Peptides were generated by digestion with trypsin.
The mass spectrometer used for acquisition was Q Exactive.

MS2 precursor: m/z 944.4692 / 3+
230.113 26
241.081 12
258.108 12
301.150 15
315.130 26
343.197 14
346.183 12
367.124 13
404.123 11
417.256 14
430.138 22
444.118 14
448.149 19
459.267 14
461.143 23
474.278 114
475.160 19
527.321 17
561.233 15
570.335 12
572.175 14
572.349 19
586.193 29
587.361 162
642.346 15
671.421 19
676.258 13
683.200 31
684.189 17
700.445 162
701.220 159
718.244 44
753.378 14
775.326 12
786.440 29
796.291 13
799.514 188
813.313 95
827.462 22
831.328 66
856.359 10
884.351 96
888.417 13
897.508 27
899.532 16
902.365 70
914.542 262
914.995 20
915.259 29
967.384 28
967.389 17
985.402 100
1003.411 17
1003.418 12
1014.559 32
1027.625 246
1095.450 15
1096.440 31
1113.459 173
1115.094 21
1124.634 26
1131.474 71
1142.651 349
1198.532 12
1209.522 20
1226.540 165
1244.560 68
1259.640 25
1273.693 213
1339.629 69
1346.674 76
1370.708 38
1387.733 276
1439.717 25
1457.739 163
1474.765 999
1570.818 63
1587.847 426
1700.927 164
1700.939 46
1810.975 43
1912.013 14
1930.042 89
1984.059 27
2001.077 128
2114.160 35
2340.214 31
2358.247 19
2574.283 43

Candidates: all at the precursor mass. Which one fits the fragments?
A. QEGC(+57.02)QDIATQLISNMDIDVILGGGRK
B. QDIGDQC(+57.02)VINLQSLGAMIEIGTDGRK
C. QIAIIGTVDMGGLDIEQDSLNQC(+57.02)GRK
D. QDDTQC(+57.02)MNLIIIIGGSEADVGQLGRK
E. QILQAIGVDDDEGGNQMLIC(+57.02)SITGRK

Best fit: A

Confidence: 0.99
Matched peaks:
y14	1474.765
y15	1587.847
y11	1142.651
y13	1387.733
y9	914.542
y10	1027.625
y12	1273.693
y8	799.514
b10-H2O	1113.459
b11-H2O	1226.540
y14-NH3	1457.739
y7	700.445
y6	587.361
b6-NH3	701.220
y19	2001.077
y5	474.278
b9-H2O	985.402
b8-H2O	884.351
b7-H2O	813.313
y18	1930.042
b10	1131.474
b8	902.365
b12-H2O	1339.629
b11	1244.560
b7	831.328
y15-NH3	1570.818
y16	1700.939
b6	718.244
y17-H2O	1810.975
y24	2574.283
y13-NH3	1370.708
y20	2114.160
y22-NH3	2340.214
b5-NH3	586.193
y19-NH3	1984.059
y9-NH3	897.508
b3	315.130
y11-H2O	1124.634
a2	230.113
internal GC(+57.02)QD	461.143
y21++	1115.094
y17++	914.995
internal SNMD	448.149
b4	475.160
internal ATQ	301.150
y4	417.256
internal TQL	343.197
y18-H2O	1912.013
y6-NH3	570.335
b9	1003.418
b2-NH3	241.081
b2	258.108
internal C(+57.02)QD	404.123